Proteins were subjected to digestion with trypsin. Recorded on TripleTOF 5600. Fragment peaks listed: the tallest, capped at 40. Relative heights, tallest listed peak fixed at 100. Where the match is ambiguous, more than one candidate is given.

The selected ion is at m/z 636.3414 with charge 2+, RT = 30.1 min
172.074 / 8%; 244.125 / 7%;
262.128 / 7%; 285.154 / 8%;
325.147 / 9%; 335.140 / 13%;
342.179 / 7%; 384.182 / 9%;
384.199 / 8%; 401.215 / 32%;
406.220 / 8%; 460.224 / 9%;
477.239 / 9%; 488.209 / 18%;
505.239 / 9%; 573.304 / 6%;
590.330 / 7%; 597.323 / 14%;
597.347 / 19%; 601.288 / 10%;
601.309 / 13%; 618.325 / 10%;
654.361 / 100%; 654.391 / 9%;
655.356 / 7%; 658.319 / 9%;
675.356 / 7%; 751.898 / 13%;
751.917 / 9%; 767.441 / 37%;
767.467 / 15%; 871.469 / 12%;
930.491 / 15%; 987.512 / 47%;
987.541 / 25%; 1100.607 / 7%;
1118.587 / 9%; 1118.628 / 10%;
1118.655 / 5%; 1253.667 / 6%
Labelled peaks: 172.07: b2 | 285.15: b3 | 325.15: b4-17 | 342.18: b4 | 384.18: y3-17 | 401.22: y3 | 488.21: b5-17 | 505.24: b5 | 590.33: a6 | 597.35: y5 | 601.29: b6-17 | 618.33: b6 | 654.36: y6 | 658.32: b7-17 | 675.36: b7 | 767.44: y7 | 871.47: b9 | 930.49: y8 | 987.51: y9 | 1100.61: y10
Match: GNIGYIGPVPER, probability 0.99
Mods: none | Mass error: +1.0 ppm | Intensity explained: 65% | Cleavages seen: 7 of 11 | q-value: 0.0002 | Protein match: Xaa-Pro dipeptidase (pepQ, Q8X8I1) | Taxon: Escherichia coli | Residues whose order the peaks leave open: G1-N2, P8-V9, P10-R12